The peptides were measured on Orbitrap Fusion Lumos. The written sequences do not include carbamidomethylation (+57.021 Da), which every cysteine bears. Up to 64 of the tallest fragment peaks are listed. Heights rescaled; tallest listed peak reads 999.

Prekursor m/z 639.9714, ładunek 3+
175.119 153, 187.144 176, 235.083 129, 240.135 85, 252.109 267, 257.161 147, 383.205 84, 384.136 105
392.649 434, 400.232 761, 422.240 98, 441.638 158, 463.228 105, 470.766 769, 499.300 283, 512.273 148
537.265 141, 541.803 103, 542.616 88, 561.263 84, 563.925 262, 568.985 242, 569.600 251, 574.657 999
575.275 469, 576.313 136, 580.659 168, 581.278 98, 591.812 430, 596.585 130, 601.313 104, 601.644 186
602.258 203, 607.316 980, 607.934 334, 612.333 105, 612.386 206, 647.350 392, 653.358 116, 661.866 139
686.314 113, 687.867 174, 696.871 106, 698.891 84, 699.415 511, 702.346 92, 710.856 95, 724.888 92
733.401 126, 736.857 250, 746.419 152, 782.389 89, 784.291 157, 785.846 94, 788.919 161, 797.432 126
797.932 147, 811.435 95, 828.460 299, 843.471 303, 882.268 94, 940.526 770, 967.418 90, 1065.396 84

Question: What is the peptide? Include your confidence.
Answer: KQS[+79.9663]WKGS[+79.9663]KESLVPQR
Estimated confidence: 0.99

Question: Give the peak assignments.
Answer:
m/z 175.119: y1
m/z 240.135: b2-NH3
m/z 257.161: b2
m/z 383.205: y3-NH3
m/z 400.232: y3
m/z 499.300: y4
m/z 541.803: y10-H3PO4^2+
m/z 561.263: b9-H3PO4^2+
m/z 607.316: precursor-H3PO4^3+
m/z 612.386: y5
m/z 698.891: y12-H3PO4^2+
m/z 699.415: y6
m/z 710.856: b12-H3PO4^2+
m/z 782.389: y13-H3PO4^2+
m/z 811.435: y7-NH3
m/z 828.460: y7

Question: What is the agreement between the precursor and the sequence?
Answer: Theoretical m/z = 639.9710, thus error = +0.7 ppm.

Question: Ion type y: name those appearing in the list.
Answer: y1, y3, y4, y5, y6 and y7.